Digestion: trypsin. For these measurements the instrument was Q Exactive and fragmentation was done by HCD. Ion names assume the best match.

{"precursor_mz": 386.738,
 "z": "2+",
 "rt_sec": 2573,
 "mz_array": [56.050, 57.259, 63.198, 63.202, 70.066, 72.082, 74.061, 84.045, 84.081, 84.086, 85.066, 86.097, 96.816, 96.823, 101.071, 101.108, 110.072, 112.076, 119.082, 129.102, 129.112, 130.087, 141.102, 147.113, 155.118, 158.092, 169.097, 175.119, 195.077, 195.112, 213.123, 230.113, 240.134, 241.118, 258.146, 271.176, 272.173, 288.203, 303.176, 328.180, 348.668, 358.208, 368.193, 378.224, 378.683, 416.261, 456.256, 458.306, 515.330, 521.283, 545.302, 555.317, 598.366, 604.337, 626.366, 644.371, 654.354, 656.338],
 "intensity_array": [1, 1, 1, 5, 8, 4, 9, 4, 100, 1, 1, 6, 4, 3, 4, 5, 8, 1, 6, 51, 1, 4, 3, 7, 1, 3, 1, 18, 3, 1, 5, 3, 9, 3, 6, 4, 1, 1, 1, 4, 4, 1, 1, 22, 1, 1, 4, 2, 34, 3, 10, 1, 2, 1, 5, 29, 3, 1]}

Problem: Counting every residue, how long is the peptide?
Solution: Its length is 7 residues.

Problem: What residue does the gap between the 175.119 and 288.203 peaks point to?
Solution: Taking the difference yields 113.084, in agreement with leucine or isoleucine (L/I), residue mass 113.084.

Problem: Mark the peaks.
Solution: 175.119 [y(1) +R]; 288.203 [y(2) +L]; 458.306 [y(4) +AV]; 515.330 [y(5) +G]; 644.371 [y(6) +E]; 258.146 [b(2) +KE]; 158.092 [y(1)-NH3]; 271.176 [y(2)-NH3]; 626.366 [y(6)-H2O]; 240.134 [b(2)-H2O]; 241.118 [b(2)-NH3]; 368.193 [b(4)-H2O]; 101.108 [a(1)]; 378.224 [precursor-NH3²⁺]; 72.082 [imm. V]; 84.045 [imm. E-H2O]; 84.081 [imm. K-NH3]; 86.097 [imm. L/I]; 129.112 [imm. R]

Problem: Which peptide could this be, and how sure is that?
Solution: KEGAVLR (99%)

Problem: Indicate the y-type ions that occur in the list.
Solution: y1, y2, y4, y5 and y6.

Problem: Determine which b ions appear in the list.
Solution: b2.

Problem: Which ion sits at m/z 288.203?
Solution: m/z 288.203 is labelled y(2), which refers to the last 2 residues (LR), charge 1+.

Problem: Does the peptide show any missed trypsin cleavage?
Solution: Missed sites: 1, after K1.